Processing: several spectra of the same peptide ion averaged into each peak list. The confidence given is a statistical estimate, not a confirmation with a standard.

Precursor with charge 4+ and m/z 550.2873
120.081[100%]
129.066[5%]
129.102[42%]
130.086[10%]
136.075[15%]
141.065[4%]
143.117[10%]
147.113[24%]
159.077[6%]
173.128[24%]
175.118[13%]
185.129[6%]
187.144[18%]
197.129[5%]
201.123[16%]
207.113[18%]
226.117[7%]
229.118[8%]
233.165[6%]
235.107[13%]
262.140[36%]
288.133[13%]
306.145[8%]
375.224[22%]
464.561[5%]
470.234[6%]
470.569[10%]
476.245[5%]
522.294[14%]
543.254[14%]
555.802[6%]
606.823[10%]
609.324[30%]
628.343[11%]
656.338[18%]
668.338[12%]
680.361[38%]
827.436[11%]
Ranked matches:
1. EREQIM(ox)VLNNKFASFIDK - very strong
PTMs: oxidation on M6 | Monoisotopic mass: 2197.1201 Da | Intensity explained: 74% | Species: Homo sapiens | Order not fixed by the main ion series: E1-Q4, M6-K11
Ion assignments: y1 at 147.113, y2 at 262.140, y3 at 375.224, y4 at 522.294, y5 at 609.324, y6 at 680.361, y7 at 827.436, b4 at 543.254, b5 at 656.338, y1-H2O at 129.102, y1-NH3 at 130.086, a5 at 628.343, int. AS-H2O at 141.065, int. AS at 159.077, int. ID-CO at 201.123, int. SF-CO at 207.113, int. ID at 229.118, int. SF at 235.107, int. FAS-H2O at 288.133, int. FAS at 306.145, immonium F at 120.081

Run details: Sample: Homo sapiens. MS2 fragmentation method: HCD.